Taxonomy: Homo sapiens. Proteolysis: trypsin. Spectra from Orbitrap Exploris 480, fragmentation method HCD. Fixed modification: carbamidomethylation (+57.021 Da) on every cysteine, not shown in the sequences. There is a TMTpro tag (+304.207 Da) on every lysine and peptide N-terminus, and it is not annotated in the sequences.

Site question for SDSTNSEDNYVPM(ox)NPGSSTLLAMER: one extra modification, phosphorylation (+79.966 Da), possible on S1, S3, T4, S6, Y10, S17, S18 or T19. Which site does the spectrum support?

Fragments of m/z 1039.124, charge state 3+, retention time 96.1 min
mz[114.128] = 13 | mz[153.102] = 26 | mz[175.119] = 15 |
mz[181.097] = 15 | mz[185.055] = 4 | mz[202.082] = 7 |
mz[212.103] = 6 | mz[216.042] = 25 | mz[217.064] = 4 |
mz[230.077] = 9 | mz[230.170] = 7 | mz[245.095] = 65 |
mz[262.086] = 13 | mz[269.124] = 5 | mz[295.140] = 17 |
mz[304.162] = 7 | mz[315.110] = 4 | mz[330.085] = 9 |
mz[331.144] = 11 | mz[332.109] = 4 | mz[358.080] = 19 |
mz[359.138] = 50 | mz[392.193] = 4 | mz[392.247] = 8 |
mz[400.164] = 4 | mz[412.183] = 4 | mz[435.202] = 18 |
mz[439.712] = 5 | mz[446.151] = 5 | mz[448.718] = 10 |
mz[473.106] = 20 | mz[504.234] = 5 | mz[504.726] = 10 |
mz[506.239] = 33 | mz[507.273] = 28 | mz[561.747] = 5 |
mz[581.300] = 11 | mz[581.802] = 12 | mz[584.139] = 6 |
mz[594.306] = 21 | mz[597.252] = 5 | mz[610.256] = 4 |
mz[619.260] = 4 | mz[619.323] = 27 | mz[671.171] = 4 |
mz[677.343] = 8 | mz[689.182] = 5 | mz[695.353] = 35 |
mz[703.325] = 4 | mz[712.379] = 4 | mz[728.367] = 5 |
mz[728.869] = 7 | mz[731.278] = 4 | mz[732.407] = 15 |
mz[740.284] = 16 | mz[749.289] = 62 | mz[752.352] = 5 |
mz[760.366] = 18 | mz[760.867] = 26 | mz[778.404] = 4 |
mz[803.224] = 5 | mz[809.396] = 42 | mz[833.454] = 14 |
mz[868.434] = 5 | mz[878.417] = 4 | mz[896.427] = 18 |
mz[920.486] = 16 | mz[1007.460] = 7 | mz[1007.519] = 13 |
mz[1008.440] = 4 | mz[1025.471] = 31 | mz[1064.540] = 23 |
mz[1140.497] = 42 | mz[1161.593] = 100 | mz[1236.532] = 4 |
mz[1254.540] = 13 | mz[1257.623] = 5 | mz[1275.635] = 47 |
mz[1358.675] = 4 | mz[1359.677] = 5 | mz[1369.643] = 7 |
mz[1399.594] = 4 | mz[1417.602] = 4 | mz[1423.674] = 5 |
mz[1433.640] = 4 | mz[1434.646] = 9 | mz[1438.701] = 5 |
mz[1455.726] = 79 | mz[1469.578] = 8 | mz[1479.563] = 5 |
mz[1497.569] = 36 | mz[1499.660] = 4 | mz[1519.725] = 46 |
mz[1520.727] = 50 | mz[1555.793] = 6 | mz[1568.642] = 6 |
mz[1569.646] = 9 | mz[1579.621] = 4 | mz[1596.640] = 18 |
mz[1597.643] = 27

The modification is assigned to Y10: SDSTNSEDNY(ph)VPM(ox)NPGSSTLLAMER. Y10 fits b6 at 896.427, b7 at 1025.471 and b8 at 1140.497; the alternative, S6, fails to. b4 at 695.353, b5 at 809.396 and b8 at 1140.497 will fit Y10 but will not fit T4. With the modification on Y10 there is a fit to b4 at 695.353, b5 at 809.396 and b8 at 1140.497; with it on S3 there is not.

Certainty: almost certain, 99%
Matched peaks:
m/z 175.12: y1 +R
m/z 304.16: y2 +E
m/z 435.20: y3 +M
m/z 506.24: y4 +A
m/z 619.32: y5 +L
m/z 732.41: y6 +L
m/z 833.45: y7 +T
m/z 920.49: y8 +S
m/z 1007.52: y9 +S
m/z 1064.54: y10 +G
m/z 1161.59: y11 +P
m/z 581.30: y11++
m/z 1275.64: y12 +N
m/z 1519.73: y14 +PM(ox)
m/z 760.37: y14++
m/z 392.25: b1 +S
m/z 507.27: b2 +D
m/z 594.31: b3 +S
m/z 695.35: b4 +T
m/z 809.40: b5 +N
m/z 896.43: b6 +S
m/z 1025.47: b7 +E
m/z 1140.50: b8 +D
m/z 1254.54: b9 +N
m/z 1497.57: b10 +Y(ph)
m/z 1596.64: b11 +V
m/z 1257.62: y12-H2O
m/z 1358.68: y13-CH4SO
m/z 703.33: y13-NH3++
m/z 1455.73: y14-CH4SO
m/z 728.37: y14-CH4SO++
m/z 677.34: b4-H2O
m/z 878.42: b6-H2O
m/z 1007.46: b7-H2O
m/z 1008.44: b7-NH3
m/z 1236.53: b9-H2O
m/z 1479.56: b10-H2O
m/z 1579.62: b11-NH3
m/z 868.43: a6
m/z 1469.58: a10
m/z 1568.64: a11
m/z 202.08: int(NS)
m/z 212.10: int(NP)
m/z 230.08: int(DN)
m/z 245.10: int(PM(ox))
m/z 262.09: int(M(ox)N)
m/z 269.12: int(NPG)
m/z 330.09: int(NY(ph)-CO)
m/z 332.11: int(SED)
m/z 358.08: int(NY(ph))
m/z 359.14: int(PM(ox)N)
m/z 446.15: int(NSED)
m/z 473.11: int(DNY(ph))
m/z 216.04: immonium Y(ph)
m/z 581.80: y11++ M+1
m/z 728.87: y14-CH4SO++ M+1
m/z 760.87: y14++ M+1
m/z 1359.68: y13-CH4SO M+1
m/z 1520.73: y14 M+1
m/z 1569.65: a11 M+1
m/z 1597.64: b11 M+1